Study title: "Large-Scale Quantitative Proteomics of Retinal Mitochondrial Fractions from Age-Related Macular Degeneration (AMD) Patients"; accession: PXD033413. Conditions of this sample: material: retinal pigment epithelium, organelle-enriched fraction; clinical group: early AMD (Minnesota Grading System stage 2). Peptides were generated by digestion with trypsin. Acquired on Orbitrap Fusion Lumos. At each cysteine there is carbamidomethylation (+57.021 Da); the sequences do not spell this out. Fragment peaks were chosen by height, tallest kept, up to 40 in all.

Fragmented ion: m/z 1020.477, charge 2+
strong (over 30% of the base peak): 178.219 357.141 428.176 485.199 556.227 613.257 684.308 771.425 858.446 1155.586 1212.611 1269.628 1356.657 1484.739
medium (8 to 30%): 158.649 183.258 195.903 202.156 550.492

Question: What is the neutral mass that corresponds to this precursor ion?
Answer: Neutral mass = 2 × (m/z − 1.00728) = 2038.939 Da.

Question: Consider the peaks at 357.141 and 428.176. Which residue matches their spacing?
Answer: Here the gap is 71.035, a match for alanine (A) with its residue mass of 71.037.

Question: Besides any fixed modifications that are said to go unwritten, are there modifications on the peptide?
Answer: Yes (acetylation on the N-terminus).

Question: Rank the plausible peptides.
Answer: (ac)-GEAGAGAGASGGPEASPEAEVVK
Posterior probability: 0.99

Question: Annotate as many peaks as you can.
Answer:
b4: 357.141
b5: 428.176
b6: 485.199
b7: 556.227
b8: 613.257
y7: 771.425
y8: 858.446
y11: 1155.586
y12: 1212.611
y13: 1269.628
y14: 1356.657
y16: 1484.739

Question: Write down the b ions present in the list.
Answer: b4, b5, b6, b7 and b8.

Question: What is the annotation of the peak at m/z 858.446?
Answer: It is y8 at m/z 858.446: the last 8 residues (SPEAEVVK), charge 1+.

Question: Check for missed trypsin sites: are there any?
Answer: There are none.